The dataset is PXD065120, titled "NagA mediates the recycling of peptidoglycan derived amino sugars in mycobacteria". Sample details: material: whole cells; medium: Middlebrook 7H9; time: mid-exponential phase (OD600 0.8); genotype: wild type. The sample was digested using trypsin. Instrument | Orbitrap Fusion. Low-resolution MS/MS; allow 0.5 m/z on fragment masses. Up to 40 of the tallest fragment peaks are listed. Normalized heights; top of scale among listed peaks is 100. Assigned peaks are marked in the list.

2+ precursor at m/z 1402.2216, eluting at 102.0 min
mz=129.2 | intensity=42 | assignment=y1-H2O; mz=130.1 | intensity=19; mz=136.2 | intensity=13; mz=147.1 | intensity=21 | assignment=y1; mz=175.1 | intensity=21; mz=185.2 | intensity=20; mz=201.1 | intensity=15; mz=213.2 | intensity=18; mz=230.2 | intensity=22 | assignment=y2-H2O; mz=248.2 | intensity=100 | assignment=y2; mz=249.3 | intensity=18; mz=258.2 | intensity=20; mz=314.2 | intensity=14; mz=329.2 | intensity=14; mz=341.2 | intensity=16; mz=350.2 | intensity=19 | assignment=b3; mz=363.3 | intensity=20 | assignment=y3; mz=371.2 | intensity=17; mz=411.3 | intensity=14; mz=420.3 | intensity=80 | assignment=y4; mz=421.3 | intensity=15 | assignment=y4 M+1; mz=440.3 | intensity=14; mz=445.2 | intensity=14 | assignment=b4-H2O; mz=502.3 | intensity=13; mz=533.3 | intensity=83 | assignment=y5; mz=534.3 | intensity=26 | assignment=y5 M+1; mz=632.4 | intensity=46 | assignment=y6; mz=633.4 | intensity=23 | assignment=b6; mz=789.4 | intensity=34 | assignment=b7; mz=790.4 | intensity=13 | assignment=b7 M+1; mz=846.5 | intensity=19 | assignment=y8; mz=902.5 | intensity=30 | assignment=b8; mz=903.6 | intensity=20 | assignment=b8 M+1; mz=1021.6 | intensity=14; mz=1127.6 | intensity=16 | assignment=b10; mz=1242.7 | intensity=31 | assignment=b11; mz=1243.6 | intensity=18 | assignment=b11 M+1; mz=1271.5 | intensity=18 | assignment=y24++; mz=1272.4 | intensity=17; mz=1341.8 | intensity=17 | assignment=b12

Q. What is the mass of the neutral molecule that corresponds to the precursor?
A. 2802.429 Da = 2 × (m/z − 1.00728).

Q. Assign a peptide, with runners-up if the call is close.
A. FDSILGRLPQDVSLEGDDTIVIGDTK
Chance of being right: 0.99